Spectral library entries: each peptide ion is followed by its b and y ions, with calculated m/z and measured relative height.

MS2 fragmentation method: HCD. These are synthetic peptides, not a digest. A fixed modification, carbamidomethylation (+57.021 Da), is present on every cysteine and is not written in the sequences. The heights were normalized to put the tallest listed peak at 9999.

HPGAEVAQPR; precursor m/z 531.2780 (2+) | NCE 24
235.119[5624] (b2)
462.749[9999] (y9^2+)
827.437[6249] (y8)
924.490[1875] (y9)

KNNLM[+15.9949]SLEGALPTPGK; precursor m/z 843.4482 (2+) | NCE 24
147.113[700] (y1)
204.134[400] (y2)
243.145[300] (b2)
301.187[9999] (y3)
357.188[300] (b3)
402.235[600] (y4)
470.272[600] (b4)
499.287[6000] (y5)
537.766[200] (b10^2+)
612.372[1100] (y6)
617.308[600] (b5)
642.834[200] (b12^2+)
683.409[300] (y7)
704.340[300] (b6)
740.430[1700] (y8)
770.395[400] (b15^2+)
779.401[1100] (y15^2+)
817.424[800] (b7)
869.473[1300] (y9)
946.466[1100] (b8)
982.557[400] (y10)
1069.589[1500] (y11)
1074.525[1400] (b10)
1187.609[6498] (b11)
1216.624[1100] (y12)
1329.708[300] (y13)
1385.709[4099] (b13)
1443.751[500] (y14)
1539.784[200] (b15)
1557.794[900] (y15)

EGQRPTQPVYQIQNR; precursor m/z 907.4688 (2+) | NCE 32
175.119[2856] (y1)
471.231[4284] (b4)
797.390[2856] (b7)
842.948[9999] (y14^2+)
1017.548[4284] (y8)
1343.707[5712] (y11)

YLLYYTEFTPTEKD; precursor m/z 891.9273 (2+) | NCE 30
262.140[900] (y2)
277.155[9999] (b2)
390.239[3100] (b3)
391.182[500] (y3)
492.230[300] (y4)
553.302[500] (b4)
589.283[6000] (y5)
690.330[1400] (y6)
716.365[200] (b5)
837.399[1000] (y7)
966.441[800] (y8)
1067.489[2099] (y9)
1230.552[2400] (y10)
1393.616[1500] (y11)
1506.700[700] (y12)

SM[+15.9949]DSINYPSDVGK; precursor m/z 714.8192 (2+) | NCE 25
147.113[300] (y1)
204.134[2900] (y2)
235.075[3300] (b2)
303.203[1200] (y3)
350.102[2300] (b3)
418.230[400] (y4)
437.134[2199] (b4)
505.262[500] (y5)
550.218[800] (b5)
602.314[9999] (y6)
664.261[900] (b6)
671.303[300] (y12^2+)
765.378[2800] (y7)
827.324[1700] (b7)
879.421[4699] (y8)
992.505[1200] (y9)
1079.537[1000] (y10)
1126.436[100] (b10)
1194.564[2600] (y11)
1225.504[300] (b11)